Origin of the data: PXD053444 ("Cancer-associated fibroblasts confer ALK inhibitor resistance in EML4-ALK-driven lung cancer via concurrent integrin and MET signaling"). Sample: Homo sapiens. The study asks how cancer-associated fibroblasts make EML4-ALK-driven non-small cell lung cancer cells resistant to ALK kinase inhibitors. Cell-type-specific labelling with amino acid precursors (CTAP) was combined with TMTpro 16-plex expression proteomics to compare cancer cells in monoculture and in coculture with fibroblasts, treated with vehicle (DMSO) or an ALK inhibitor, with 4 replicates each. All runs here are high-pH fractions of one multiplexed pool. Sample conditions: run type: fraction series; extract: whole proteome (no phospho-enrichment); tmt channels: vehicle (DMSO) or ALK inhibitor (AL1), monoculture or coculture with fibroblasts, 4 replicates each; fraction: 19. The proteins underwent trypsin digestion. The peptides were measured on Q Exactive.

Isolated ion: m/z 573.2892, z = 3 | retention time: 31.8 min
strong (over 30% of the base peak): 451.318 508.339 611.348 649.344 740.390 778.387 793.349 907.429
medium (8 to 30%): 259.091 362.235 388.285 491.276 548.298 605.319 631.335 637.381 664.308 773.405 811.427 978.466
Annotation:
m/z 451.318: y(1)+ +K(tmtpro)
m/z 611.348: y(2)+ +C(cam)
m/z 740.390: y(3)+ +E
m/z 811.427: y(4)+ +A
m/z 362.235: b(1)+ +(tmtpro)-G
m/z 491.276: b(2)+ +E
m/z 548.298: b(3)+ +G
m/z 649.344: b(4)+ +T
m/z 778.387: b(5)+ +E
m/z 907.429: b(6)+ +E
m/z 978.466: b(7)+ +A
m/z 631.335: b(4)-H2O+
m/z 259.091: int(EE)
Top candidate: (tmtpro)-GEGTEEAEC(cam)K(tmtpro) - 0.99
Molecular formula: C58[13C]14H118N14[15N]4O27S
Precursor mass error: -1.6 ppm
Share of listed intensity explained: 73%
Backbone bonds with an ion: 9 of 9
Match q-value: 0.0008
Protein match: A-kinase anchor protein 12 (AKAP12, Q02952)
Position in protein: 1306-1315
Species: Homo sapiens
Precursor neutral mass: 1716.846 Da
Order not fixed by the main ion series: none